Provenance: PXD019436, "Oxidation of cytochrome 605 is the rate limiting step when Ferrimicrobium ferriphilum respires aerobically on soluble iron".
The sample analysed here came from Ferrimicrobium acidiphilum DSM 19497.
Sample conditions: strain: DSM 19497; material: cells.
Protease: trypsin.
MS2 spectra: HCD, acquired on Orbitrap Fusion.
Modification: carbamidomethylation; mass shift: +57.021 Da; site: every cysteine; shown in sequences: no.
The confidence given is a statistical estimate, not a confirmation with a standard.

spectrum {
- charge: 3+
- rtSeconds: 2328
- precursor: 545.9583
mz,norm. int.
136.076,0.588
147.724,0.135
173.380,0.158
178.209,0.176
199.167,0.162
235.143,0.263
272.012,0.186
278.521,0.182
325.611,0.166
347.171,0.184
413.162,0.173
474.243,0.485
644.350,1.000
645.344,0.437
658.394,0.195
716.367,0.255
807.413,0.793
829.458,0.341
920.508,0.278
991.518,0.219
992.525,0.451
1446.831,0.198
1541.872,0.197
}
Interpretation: GAFAQAVALYVANGQR [0.90]
Calculated mass: 1634.8529 Da
Precursor error: +0.1 ppm
Share of listed intensity explained: 70%
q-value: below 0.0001
Neutral mass: 1634.853 Da
Order not shown by the fragments: G1-A4, Q5-V7, V11-A12, N13-R16
Explained peaks: y4 = 474.24 | y6 = 644.35 | y7 = 807.41 | y8 = 920.51 | y9 = 991.52 | b4 = 347.17 | b7 = 645.34 | b8 = 716.37 | b9 = 829.46 | b10 = 992.53 | immonium Y = 136.08